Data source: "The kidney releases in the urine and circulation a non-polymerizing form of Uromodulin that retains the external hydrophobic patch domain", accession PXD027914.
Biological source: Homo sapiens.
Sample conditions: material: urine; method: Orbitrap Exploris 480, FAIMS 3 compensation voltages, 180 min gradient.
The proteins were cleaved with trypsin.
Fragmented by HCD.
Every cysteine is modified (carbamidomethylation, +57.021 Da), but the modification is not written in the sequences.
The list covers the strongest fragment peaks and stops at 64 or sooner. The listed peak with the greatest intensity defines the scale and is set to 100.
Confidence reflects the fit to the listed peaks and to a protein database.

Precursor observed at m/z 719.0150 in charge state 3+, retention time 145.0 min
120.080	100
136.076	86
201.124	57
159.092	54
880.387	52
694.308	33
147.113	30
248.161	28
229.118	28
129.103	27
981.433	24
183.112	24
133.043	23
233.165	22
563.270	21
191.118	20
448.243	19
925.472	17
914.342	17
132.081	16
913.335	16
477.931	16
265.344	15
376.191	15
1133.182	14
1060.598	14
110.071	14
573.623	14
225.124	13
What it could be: {"EVFIQTLDDLTWMDAETK": "very high"}
Formula: C96H147N21O33S; Theoretical neutral mass: 2154.0191 Da; Mass error: +1.9 ppm; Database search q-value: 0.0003; Taxon: Homo sapiens; Precursor neutral mass: 2154.023 Da; Order taken from the database: E1-V2, I4-L10, A15-E16
Matched peaks: y1 at 147.113, y2 at 248.161, y4 at 448.243, y5 at 563.270, y6 at 694.308, y7 at 880.387, y8 at 981.433, b2 at 229.118, b3 at 376.191, y1-H2O at 129.103, a2 at 201.124, imm(F) at 120.080, imm(W) at 159.092